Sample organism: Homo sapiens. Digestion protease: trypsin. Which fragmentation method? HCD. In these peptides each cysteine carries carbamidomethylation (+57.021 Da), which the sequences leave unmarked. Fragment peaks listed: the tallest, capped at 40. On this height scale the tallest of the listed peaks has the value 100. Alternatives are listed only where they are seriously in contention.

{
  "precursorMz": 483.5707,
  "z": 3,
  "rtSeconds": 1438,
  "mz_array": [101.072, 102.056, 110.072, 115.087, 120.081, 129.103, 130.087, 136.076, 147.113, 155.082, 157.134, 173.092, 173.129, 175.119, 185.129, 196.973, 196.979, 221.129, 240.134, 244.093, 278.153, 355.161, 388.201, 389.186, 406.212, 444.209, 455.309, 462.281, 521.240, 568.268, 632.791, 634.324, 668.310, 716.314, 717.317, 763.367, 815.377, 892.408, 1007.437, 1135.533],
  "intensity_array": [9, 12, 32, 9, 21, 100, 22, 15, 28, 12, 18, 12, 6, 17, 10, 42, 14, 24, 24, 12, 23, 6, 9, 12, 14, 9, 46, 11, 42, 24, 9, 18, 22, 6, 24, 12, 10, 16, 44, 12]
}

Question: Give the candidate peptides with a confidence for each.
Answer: IAEKDEEIDQMK (confidence 0.99)

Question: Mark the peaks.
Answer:
- 101.072: immonium Q
- 102.056: immonium E
- 129.103: y1-H2O
- 130.087: y1-NH3
- 147.113: y1
- 157.134: a2
- 185.129: b2
- 244.093: int DQ
- 278.153: y2
- 388.201: y3-H2O
- 389.186: y3-NH3
- 406.212: y3
- 444.209: int AEKD
- 521.240: y4
- 568.268: y9++
- 632.791: y10++
- 634.324: y5
- 668.310: y11++
- 763.367: y6
- 815.377: b7
- 892.408: y7
- 1007.437: y8
- 1135.533: y9

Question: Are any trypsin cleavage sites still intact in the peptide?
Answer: Yes, 1: after K4.

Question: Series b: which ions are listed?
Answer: b2 and b7.

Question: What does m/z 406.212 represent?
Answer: Peak at m/z 406.212, assigned y3: the last 3 residues (QMK), charge 1+.

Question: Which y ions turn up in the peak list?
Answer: y1, y2, y3, y4, y5, y6, y7, y8, y9, y10 and y11.